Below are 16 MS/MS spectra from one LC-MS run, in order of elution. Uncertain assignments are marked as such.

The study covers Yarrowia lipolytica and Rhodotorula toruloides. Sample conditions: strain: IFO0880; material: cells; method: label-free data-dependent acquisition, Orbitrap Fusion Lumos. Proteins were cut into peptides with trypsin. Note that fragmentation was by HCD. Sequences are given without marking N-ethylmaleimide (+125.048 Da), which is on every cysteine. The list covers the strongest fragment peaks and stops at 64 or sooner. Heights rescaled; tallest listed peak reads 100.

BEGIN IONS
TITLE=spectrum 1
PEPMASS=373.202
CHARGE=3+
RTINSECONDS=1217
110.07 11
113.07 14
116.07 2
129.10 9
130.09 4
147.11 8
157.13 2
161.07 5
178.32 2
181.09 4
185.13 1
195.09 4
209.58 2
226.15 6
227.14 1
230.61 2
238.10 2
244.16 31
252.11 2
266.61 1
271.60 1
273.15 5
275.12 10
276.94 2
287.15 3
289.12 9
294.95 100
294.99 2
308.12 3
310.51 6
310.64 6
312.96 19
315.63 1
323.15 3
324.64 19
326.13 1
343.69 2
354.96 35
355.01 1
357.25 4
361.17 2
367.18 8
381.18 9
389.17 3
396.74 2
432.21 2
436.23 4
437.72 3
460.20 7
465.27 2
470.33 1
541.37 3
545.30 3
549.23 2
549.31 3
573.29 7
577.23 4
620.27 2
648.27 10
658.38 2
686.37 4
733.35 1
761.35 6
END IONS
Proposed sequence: GMHGGHAIIPK
Confidence: 0.99
Share of listed intensity explained: 39%
Cleavage: one end was not made by the enzyme
Stretches of unproven order: G1-M2, G4-H6
Identified fragments: 110.07 immonium H | 129.10 y1-H2O | 130.09 y1-NH3 | 147.11 y1 | 161.07 a2 | 226.15 y2-H2O | 227.14 y2-NH3 | 244.16 y2 | 252.11 HGG internal | 289.12 b6(2+) | 308.12 b3-H2O | 310.51 y9(3+) | 315.63 b7-H2O(2+) | 323.15 GGHA internal | 324.64 b7(2+) | 326.13 b3 | 357.25 y3 | 381.18 b8(2+) | 389.17 HGGH internal | 396.74 y8(2+) | 437.72 b9(2+) | 465.27 y9(2+) | 470.33 y4 | 541.37 y5 | 549.23 a6 | 577.23 b6 | 648.27 b7 | 733.35 a8 | 761.35 b8

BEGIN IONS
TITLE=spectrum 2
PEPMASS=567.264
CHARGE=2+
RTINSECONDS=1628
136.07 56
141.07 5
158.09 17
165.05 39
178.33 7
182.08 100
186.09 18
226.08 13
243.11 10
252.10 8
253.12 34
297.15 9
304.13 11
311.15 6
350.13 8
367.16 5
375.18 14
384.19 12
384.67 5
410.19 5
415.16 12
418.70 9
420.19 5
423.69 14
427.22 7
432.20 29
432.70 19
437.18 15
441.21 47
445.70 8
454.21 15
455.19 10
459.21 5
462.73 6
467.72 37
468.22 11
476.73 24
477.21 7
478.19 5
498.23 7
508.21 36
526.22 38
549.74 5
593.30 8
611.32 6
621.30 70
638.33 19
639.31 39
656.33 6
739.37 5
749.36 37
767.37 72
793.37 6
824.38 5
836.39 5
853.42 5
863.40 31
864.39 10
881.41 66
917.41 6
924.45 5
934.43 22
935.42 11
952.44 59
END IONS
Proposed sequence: ETSHALQNAY
Confidence: 0.99
Share of listed intensity explained: 80%
Cleavage: one end was not made by the enzyme
Stretches of unproven order: E1-H4
Identified fragments: 136.07 immonium Y | 158.09 NA-CO internal | 182.08 y1 | 186.09 NA internal | 243.11 QN internal | 253.12 y2 | 311.15 b6-H2O(2+) | 350.13 y3-NH3 | 367.16 y3 | 375.18 b7-H2O(2+) | 384.19 b7(2+) | 432.20 b8-H2O(2+) | 432.70 b8-NH3(2+) | 437.18 b4-H2O | 441.21 b8(2+) | 455.19 b4 | 467.72 b9-H2O(2+) | 468.22 b9-NH3(2+) | 476.73 b9(2+) | 478.19 y4-NH3 | 498.23 a5 | 508.21 b5-H2O | 526.22 b5 | 611.32 a6 | 621.30 b6-H2O | 639.31 b6 | 739.37 a7 | 749.36 b7-H2O | 767.37 b7 | 853.42 a8 | 863.40 b8-H2O | 864.39 b8-NH3 | 881.41 b8 | 924.45 a9 | 934.43 b9-H2O | 935.42 b9-NH3 | 952.44 b9

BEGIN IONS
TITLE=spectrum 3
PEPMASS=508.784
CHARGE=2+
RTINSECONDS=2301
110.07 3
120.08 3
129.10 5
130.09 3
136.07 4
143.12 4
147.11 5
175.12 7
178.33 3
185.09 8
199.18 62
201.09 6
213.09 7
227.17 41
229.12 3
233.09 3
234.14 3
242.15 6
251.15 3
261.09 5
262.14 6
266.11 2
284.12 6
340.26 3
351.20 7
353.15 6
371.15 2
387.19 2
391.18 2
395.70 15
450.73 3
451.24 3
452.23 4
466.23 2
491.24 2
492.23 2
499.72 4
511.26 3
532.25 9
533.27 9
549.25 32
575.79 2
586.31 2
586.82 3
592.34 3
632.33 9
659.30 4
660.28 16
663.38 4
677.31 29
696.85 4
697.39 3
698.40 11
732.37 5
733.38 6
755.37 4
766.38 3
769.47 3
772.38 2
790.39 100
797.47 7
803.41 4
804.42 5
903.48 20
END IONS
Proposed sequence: LLLQGTEDK
Confidence: 0.99
Share of listed intensity explained: 64%
Cleavage: one end was not made by the enzyme
Stretches of unproven order: none
Identified fragments: 129.10 y1-H2O | 130.09 y1-NH3 | 147.11 y1 | 199.18 a2 | 227.17 b2 | 242.15 LQ internal | 262.14 y2 | 340.26 b3 | 387.19 y7-NH3(2+) | 391.18 y3 | 395.70 y7(2+) | 492.23 y4 | 549.25 y5 | 659.30 y6-H2O | 660.28 y6-NH3 | 677.31 y6 | 772.38 y7-H2O | 790.39 y7 | 903.48 y8

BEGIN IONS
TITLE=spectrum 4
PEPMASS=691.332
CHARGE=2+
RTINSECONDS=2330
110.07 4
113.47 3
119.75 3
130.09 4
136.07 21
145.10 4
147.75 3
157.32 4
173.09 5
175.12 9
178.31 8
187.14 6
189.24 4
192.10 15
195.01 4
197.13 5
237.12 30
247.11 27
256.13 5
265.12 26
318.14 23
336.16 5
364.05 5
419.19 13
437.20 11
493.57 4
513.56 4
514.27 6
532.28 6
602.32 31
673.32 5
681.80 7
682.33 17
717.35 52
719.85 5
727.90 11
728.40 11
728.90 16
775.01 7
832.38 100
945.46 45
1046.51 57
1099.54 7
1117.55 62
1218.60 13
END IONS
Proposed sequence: YTATLDN[+0.9840]GEQIR
Confidence: 0.95
Share of listed intensity explained: 79%
Stretches of unproven order: G8-I11
Identified fragments: 136.07 immonium Y | 145.10 TA-CO internal | 173.09 TA internal | 175.12 y1 | 237.12 a2 | 247.11 b2-H2O | 265.12 b2 | 318.14 b3-H2O | 336.16 b3 | 419.19 b4-H2O | 437.20 b4 | 532.28 b5-H2O | 602.32 y5 | 682.33 precursor-H2O(2+) | 717.35 y6 | 832.38 y7 | 945.46 y8 | 1046.51 y9 | 1099.54 y10-H2O | 1117.55 y10 | 1218.60 y11

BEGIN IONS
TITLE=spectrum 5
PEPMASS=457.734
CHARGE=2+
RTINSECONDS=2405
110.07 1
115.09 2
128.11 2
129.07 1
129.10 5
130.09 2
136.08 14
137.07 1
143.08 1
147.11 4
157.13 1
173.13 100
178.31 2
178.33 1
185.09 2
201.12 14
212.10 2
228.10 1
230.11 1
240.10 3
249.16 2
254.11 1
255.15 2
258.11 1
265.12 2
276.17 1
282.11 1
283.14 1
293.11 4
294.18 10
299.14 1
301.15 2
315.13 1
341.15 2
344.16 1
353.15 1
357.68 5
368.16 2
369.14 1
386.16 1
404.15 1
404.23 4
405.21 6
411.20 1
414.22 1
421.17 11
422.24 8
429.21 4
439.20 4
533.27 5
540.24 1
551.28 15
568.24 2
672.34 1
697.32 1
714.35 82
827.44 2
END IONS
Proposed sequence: SLYEQFK
Confidence: 0.99
Share of listed intensity explained: 84%
Cleavage: one end was not made by the enzyme
Stretches of unproven order: none
Identified fragments: 129.10 y1-H2O | 130.09 y1-NH3 | 136.08 immonium Y | 147.11 y1 | 173.13 a2 | 201.12 b2 | 265.12 YE-CO internal | 276.17 y2-H2O | 293.11 YE internal | 294.18 y2 | 357.68 y5(2+) | 404.23 y3-H2O | 405.21 y3-NH3 | 414.22 y6(2+) | 421.17 YEQ internal | 422.24 y3 | 533.27 y4-H2O | 551.28 y4 | 568.24 YEQF internal | 697.32 y5-NH3 | 714.35 y5 | 827.44 y6

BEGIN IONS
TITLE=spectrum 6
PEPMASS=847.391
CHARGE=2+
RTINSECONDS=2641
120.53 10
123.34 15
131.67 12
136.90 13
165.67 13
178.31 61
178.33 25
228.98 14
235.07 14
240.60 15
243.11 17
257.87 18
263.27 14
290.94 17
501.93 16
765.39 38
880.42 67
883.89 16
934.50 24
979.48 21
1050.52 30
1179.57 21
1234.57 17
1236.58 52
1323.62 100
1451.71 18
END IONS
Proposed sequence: GANGASGEAVDTGRDFVA
Confidence: 0.90
Share of listed intensity explained: 51%
Cleavage: one end was not made by the enzyme
Stretches of unproven order: G1-N3, G4-A5, T12-A18
Identified fragments: 243.11 b3 | 765.39 y7 | 880.42 y8 | 979.48 y9 | 1050.52 y10 | 1179.57 y11 | 1236.58 y12 | 1323.62 y13

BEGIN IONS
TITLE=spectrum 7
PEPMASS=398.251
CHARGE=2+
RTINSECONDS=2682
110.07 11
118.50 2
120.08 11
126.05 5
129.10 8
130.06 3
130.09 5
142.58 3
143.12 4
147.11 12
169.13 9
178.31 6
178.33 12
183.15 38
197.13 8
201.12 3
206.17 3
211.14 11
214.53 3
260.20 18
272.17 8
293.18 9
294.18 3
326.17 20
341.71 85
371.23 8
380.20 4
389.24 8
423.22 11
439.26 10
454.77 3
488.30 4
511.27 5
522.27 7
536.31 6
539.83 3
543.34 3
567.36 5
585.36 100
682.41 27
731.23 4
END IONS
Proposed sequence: LPPVELK
Confidence: 0.90
Share of listed intensity explained: 79%
Stretches of unproven order: none
Identified fragments: 129.10 y1-H2O | 130.09 y1-NH3 | 147.11 y1 | 169.13 PV-CO internal | 183.15 a2 | 197.13 PV internal | 211.14 b2 | 260.20 y2 | 293.18 y5(2+) | 294.18 PPV internal | 326.17 PVE internal | 341.71 y6(2+) | 371.23 y3-H2O | 389.24 y3 | 423.22 PPVE internal | 439.26 PVEL internal | 488.30 y4 | 536.31 b5 | 585.36 y5 | 682.41 y6

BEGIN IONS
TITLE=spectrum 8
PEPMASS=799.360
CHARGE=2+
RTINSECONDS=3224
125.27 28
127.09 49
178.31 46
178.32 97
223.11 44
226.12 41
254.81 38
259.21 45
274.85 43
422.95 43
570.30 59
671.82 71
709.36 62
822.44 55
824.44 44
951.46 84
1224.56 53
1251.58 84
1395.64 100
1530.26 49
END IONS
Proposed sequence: AMGSGNEELYEELR
Confidence: 0.90
Share of listed intensity explained: 34%
Cleavage: one end was not made by the enzyme
Stretches of unproven order: A1-M2, G3-S4, G5-E7, Y10-R14
Identified fragments: 709.36 y5 | 822.44 y6 | 951.46 y7 | 1251.58 y10 | 1395.64 y12

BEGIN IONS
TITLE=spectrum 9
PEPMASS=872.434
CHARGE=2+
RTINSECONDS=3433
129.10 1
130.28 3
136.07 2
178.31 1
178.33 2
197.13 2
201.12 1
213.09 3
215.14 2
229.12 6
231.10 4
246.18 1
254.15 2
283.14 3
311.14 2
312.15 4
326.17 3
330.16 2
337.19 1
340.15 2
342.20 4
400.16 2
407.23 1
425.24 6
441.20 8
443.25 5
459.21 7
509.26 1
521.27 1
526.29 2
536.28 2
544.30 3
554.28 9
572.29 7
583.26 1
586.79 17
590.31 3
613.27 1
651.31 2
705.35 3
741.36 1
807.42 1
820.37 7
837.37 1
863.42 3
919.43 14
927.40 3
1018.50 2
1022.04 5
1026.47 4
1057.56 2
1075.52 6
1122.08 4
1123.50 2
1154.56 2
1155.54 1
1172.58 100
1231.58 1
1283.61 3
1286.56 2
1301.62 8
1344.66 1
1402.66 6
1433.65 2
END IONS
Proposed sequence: LDLTEPGVVDDSEQVK
Confidence: 0.99
Share of listed intensity explained: 78%
Cleavage: one end was not made by the enzyme
Stretches of unproven order: L1-D2, S12-Q14, V15-K16
Identified fragments: 129.10 y1-H2O | 197.13 LT-H2O internal | 201.12 a2 | 213.09 TE-H2O internal | 215.14 LT internal | 229.12 b2 | 231.10 TE internal | 246.18 y2 | 254.15 PGV internal | 312.15 DLT-H2O internal | 330.16 DLT internal | 342.20 b3 | 425.24 b4-H2O | 443.25 b4 | 459.21 DLTE internal | 544.30 a5 | 554.28 b5-H2O | 572.29 b5 | 586.79 y11(2+) | 590.31 y5 | 651.31 y12(2+) | 705.35 y6 | 807.42 b8-H2O | 820.37 y7 | 863.42 precursor-H2O(2+) | 919.43 y8 | 1018.50 y9 | 1075.52 y10 | 1154.56 b11 | 1155.54 y11-NH3 | 1172.58 y11 | 1283.61 y12-H2O | 1301.62 y12 | 1402.66 y13

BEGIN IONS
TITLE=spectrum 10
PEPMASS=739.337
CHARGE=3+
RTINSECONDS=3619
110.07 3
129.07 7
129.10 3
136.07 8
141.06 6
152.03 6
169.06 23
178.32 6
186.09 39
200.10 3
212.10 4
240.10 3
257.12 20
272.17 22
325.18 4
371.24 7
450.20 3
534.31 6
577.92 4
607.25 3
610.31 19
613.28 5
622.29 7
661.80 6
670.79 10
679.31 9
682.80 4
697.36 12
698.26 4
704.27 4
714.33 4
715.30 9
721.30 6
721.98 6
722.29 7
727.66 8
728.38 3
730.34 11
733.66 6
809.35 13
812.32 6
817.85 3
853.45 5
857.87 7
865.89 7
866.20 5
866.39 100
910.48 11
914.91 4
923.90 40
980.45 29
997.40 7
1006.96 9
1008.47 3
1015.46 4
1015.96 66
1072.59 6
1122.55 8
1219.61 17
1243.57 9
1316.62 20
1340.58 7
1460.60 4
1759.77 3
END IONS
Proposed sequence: not identified

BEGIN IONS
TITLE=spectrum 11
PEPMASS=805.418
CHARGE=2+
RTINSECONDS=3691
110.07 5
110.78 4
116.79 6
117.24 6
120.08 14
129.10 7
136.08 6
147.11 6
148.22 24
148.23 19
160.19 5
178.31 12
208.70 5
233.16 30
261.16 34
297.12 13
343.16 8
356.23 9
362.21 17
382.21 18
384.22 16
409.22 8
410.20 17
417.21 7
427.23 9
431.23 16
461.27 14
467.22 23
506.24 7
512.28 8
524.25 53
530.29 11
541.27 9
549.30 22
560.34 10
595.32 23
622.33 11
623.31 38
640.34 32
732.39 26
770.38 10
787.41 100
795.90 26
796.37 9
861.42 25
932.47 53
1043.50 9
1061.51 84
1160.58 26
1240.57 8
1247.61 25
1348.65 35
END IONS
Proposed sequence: LFTSVEAEGDVSLNK as its M+1 isotope
Confidence: 0.90
Share of listed intensity explained: 47%
Stretches of unproven order: L1-F2, G9-D10, S12-L13
Identified fragments: 120.08 immonium F | 129.10 y1-H2O | 147.11 y1 | 233.16 a2 | 261.16 b2 | 356.23 y3-H2O | 362.21 b3 | 431.23 b4-H2O | 461.27 y4 | 530.29 b5-H2O | 560.34 y5 | 732.39 y7 | 795.90 precursor-H2O(2+) | 861.42 y8 | 932.47 y9 | 1043.50 y10-H2O | 1061.51 y10 | 1160.58 y11 | 1247.61 y12 | 1348.65 b13

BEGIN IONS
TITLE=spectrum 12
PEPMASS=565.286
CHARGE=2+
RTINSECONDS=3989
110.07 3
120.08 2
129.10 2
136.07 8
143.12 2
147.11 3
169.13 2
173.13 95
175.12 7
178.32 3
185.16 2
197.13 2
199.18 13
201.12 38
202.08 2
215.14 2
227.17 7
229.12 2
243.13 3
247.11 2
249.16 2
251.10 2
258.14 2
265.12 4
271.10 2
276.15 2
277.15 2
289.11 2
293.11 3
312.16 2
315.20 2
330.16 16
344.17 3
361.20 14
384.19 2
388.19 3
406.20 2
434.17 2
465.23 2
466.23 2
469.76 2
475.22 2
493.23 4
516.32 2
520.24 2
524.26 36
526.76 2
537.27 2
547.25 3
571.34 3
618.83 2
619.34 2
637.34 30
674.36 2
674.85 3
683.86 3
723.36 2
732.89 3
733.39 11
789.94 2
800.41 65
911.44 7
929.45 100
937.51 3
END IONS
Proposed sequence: SLEYLYWR
Confidence: 0.99
Share of listed intensity explained: 80%
Cleavage: one end was not made by the enzyme
Stretches of unproven order: S1-L2
Identified fragments: 136.07 immonium Y | 173.13 a2 | 175.12 y1 | 201.12 b2 | 215.14 LE-CO internal | 243.13 LE internal | 249.16 YL-CO internal | 265.12 EY-CO internal | 277.15 YL internal | 293.11 EY internal | 312.16 b3-H2O | 330.16 b3 | 344.17 y2-NH3 | 361.20 y2 | 388.19 LEY-H2O internal | 406.20 LEY internal | 465.23 y6(2+) | 475.22 b4-H2O | 493.23 b4 | 524.26 y3 | 619.34 y4-H2O | 637.34 y4 | 800.41 y5 | 911.44 y6-H2O | 929.45 y6

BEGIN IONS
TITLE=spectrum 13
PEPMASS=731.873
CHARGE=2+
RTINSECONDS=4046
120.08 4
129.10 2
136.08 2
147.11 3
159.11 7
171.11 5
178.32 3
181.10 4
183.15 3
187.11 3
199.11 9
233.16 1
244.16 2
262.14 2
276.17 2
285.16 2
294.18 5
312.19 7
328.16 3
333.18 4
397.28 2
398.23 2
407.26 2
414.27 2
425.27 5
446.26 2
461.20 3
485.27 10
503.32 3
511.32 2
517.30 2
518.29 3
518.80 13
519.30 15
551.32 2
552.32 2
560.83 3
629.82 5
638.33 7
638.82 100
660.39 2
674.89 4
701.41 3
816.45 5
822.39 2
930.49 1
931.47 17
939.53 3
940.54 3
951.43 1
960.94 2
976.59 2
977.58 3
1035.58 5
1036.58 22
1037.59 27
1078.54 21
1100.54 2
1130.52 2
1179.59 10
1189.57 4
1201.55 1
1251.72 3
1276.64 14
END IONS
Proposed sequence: SVPTFN[+0.9840]DALAIADK
Confidence: 0.99
Share of listed intensity explained: 54%
Stretches of unproven order: S1-V2, A8-L9
Identified fragments: 120.08 immonium F | 129.10 y1-H2O | 147.11 y1 | 159.11 a2 | 171.11 PT-CO internal | 181.10 PT-H2O internal | 187.11 b2 | 199.11 PT internal | 262.14 y2 | 333.18 y3 | 446.26 y4 | 461.20 PTFN[+0.9840] internal | 517.30 y5 | 629.82 y12-H2O(2+) | 638.82 y12(2+) | 701.41 y7 | 816.45 y8 | 931.47 y9 | 1078.54 y10 | 1179.59 y11 | 1276.64 y12

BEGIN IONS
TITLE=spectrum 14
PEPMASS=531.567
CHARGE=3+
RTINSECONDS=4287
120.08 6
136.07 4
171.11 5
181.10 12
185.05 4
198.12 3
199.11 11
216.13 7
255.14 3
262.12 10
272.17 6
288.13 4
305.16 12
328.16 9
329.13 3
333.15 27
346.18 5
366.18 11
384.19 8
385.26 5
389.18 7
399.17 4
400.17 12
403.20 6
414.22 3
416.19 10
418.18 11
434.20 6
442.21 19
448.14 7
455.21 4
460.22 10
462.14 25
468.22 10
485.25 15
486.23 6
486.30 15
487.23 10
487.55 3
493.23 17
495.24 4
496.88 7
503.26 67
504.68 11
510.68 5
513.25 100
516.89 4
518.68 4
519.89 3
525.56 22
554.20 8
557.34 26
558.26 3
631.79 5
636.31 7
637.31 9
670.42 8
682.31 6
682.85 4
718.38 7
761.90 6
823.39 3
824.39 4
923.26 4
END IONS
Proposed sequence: DNTFDYEIATLPR, carrying a calcium ion in place of two protons (+37.947 Da) at an undetermined site
Confidence: 0.90
Identified fragments: 120.08 immonium F | 136.07 immonium Y | 255.14 y2-NH3 | 272.17 y2 | 385.26 y3 | 455.21 y11(3+) | 486.30 y4 | 493.23 y12(3+) | 525.56 precursor-H2O(3+) | 557.34 y5 | 558.26 y9(2+) | 631.79 y10(2+) | 670.42 y6 | 682.31 y11(2+) | 923.26 b7

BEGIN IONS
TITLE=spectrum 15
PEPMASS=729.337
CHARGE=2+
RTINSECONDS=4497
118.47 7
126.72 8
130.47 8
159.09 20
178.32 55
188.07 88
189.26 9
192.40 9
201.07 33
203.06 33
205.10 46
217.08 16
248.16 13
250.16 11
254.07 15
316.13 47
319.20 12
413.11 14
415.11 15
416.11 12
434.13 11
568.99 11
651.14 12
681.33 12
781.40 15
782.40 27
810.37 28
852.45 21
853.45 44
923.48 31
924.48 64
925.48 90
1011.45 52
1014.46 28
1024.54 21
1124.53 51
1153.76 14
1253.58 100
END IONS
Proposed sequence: TDVQPHDFALEW
Confidence: 0.90
Share of listed intensity explained: 34%
Cleavage: one end was not made by the enzyme
Stretches of unproven order: T1-D2, V3-Q4, P5-A9
Identified fragments: 159.09 immonium W | 205.10 y1 | 217.08 b2 | 316.13 y2-H2O | 681.33 PHDFAL internal | 1011.45 b9 | 1014.46 y8 | 1124.53 b10 | 1253.58 b11

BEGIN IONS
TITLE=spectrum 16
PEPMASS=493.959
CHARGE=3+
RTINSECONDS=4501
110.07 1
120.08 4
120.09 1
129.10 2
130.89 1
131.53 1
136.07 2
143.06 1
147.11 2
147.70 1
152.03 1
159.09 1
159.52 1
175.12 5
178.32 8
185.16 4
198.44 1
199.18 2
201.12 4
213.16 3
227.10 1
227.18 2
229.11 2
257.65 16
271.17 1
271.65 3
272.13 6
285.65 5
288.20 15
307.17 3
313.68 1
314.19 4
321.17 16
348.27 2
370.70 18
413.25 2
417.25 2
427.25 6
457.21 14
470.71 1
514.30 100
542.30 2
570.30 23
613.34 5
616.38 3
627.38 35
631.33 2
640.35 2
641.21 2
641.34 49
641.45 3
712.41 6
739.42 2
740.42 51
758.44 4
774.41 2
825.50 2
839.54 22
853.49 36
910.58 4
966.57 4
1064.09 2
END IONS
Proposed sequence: RN[+0.9840]GQLAVLLPELR
Confidence: 0.99
Share of listed intensity explained: 76%
Stretches of unproven order: R1-N2, G3-Q4
Identified fragments: 175.12 y1 | 185.16 VL-CO internal | 199.18 LL-CO internal | 213.16 VL internal | 227.18 LL internal | 229.11 b4(2+) | 257.65 y4(2+) | 271.17 y2-NH3 | 272.13 b2 | 285.65 b5(2+) | 288.20 y2 | 314.19 y5(2+) | 321.17 b6(2+) | 370.70 b7(2+) | 417.25 y3 | 427.25 b8(2+) | 457.21 b4 | 514.30 y4 | 542.30 a5 | 570.30 b5 | 613.34 a6 | 627.38 y5 | 641.34 b6 | 839.54 y7 | 853.49 b8 | 910.58 y8 | 966.57 b9